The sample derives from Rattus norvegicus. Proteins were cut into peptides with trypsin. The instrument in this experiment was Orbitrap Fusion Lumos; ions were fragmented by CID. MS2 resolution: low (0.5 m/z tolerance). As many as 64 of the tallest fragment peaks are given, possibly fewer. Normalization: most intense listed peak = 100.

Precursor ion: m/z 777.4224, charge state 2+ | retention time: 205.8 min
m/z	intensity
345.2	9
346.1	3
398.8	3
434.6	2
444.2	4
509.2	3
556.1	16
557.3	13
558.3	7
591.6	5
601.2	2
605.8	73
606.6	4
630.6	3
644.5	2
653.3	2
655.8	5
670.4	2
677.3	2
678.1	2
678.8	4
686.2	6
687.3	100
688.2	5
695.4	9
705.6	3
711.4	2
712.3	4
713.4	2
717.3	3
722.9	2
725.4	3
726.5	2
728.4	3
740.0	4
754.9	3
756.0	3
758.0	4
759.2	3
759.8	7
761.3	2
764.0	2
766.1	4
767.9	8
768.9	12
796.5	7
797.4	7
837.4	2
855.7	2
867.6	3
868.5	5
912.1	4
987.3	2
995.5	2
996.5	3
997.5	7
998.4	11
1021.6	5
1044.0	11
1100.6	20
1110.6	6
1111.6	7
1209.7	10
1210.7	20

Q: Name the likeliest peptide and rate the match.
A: [+229.1629]-TILPAAAQDVYY
Certainty: very strong, 99%

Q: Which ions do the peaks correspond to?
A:
y2	345.2
y5	687.3
y9	997.5
b5	725.4
b6	796.5
b7	867.6
b10	1209.7
y5 isotope	688.2

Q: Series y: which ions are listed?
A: y2, y5 and y9.